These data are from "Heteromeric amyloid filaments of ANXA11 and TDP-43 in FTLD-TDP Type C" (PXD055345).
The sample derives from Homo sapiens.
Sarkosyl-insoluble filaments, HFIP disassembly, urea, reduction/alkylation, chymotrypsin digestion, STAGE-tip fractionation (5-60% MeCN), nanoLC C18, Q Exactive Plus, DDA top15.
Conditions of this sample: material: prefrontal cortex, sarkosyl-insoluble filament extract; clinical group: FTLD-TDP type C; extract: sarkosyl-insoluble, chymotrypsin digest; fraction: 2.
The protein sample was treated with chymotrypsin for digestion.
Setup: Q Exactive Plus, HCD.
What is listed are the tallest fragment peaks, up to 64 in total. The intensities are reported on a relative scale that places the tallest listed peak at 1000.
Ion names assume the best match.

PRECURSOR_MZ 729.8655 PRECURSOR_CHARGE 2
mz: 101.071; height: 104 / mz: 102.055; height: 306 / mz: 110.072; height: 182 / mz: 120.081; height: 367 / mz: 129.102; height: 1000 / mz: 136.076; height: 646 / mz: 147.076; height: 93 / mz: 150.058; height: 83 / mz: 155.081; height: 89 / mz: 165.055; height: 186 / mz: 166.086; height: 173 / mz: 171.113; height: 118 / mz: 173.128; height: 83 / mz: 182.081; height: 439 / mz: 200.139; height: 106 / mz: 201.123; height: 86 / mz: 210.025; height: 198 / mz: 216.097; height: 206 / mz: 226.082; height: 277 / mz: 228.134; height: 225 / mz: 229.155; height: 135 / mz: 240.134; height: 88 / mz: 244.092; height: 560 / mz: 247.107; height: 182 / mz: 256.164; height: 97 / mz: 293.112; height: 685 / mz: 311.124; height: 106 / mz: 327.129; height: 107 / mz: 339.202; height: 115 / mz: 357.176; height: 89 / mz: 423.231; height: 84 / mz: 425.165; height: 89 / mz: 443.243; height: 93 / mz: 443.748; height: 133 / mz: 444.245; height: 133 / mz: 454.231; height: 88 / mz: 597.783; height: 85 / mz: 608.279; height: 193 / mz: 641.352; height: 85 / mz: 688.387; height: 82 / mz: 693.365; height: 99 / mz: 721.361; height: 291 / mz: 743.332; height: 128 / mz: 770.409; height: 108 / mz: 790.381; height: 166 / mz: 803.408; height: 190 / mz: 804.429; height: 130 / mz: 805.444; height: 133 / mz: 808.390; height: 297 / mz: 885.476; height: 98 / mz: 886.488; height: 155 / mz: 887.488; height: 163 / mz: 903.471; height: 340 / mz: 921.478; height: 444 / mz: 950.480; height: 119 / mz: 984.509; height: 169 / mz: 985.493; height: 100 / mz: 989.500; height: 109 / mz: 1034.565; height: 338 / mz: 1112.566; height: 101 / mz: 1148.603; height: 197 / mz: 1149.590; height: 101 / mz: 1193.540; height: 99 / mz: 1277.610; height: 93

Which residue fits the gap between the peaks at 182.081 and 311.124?
With a residue mass of 129.043, glutamate (E) matches the gap of 129.043.

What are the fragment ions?
mz,ion
102.055,immonium E
110.072,immonium H
136.076,immonium Y
171.113,b2
182.081,y1
293.112,y2-H2O
311.124,y2
357.176,internal INE
425.165,y3
608.279,b6
693.365,a7
721.361,b7
790.381,b8-H2O
808.390,b8
903.471,b9-H2O
921.478,b9
1034.565,b10
1148.603,b11

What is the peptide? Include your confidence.
#1 LGDNAHLSIINEY 99%

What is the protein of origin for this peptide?
Ras GTPase-activating-like protein IQGAP1 (IQGAP1, P46940), residues 1242 to 1254.